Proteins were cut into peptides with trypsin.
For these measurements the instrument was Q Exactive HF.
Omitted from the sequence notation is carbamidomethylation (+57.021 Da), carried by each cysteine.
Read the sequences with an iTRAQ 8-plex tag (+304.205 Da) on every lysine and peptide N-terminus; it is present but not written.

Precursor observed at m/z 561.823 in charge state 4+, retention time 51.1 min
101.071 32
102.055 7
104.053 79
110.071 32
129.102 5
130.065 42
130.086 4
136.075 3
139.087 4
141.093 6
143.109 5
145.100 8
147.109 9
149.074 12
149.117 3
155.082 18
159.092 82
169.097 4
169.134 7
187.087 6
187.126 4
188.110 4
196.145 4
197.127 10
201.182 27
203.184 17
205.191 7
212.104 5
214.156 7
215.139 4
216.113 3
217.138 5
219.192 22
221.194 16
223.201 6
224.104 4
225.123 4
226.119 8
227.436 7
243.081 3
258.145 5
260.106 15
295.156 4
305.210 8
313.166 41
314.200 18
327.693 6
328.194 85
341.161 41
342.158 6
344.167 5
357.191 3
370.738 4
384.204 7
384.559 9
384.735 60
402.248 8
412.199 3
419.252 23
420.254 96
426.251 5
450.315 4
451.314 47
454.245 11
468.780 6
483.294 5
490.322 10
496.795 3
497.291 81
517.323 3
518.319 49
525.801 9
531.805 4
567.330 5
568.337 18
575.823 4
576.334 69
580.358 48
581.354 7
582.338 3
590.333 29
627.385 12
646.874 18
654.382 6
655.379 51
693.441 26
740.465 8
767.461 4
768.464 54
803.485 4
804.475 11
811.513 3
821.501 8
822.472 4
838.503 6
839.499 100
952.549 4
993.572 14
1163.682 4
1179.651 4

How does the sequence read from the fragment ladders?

The precursor, m/z 561.823 with charge state 4+, has neutral mass 2243.263 Da.

The y-ion series, read from the C-terminus, with a start of 19.018 (water plus a proton):
y1 451.314: +432.296 = K(+304.21)
y2 580.358: +129.044 = E
y3 693.441: +113.083 = L/I
y4 821.501: +128.060 = Q
y5 952.549: +131.048 = M
Intact peptide (MH+) less the final y ion: 1291.72 = a gap (residues unknown)

b series read N-terminus first; origin at a proton (1.007):
b1 419.252: +418.245 = N with the terminal +304.21
b2 518.319: +99.067 = V
b3 655.379: +137.060 = H
b4 768.464: +113.085 = L/I
b5 839.499: +71.035 = A
b7 993.572: +154.073 = a gap that may be G + P (this step gives no order)
b8 1179.651: +186.079 = W

From b 1179.651, y 952.549 and the neutral mass: 113.08 = L/I

So far the sequence reads NVHLA[154.073 Da]WLMQLEK, with masses in place of the unread parts. L = Leu or Ile.

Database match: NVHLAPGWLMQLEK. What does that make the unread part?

- PG: calculated 154.074, observed 154.073
Peptide mass: 2243.271 Da (calculated).

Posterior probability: 99%
Peaks accounted for: 451.314 y1 | 580.358 y2 | 693.441 y3 | 821.501 y4 | 952.549 y5 | 419.252 b1 | 518.319 b2 | 655.379 b3 | 328.194 b3²⁺ | 768.464 b4 | 384.735 b4²⁺ | 839.499 b5 | 420.254 b5²⁺ | 468.780 b6²⁺ | 993.572 b7 | 497.291 b7²⁺ | 1179.651 b8 | 590.333 b8²⁺ | 646.874 b9²⁺ | 803.485 y4-H2O | 804.475 y4-NH3 | 402.248 y4-H2O²⁺ | 822.472 b5-NH3 | 490.322 a2 | 627.385 a3 | 740.465 a4 | 155.082 internal-PG | 169.097 internal-AP | 226.119 internal-APG | 260.106 internal-MQ | 341.161 internal-PGW | 357.191 internal-GWL | 412.199 internal-APGW | 454.245 internal-PGWL | 101.071 immonium Q | 102.055 immonium E | 104.053 immonium M | 110.071 immonium H | 159.092 immonium W | 305.210 whole tag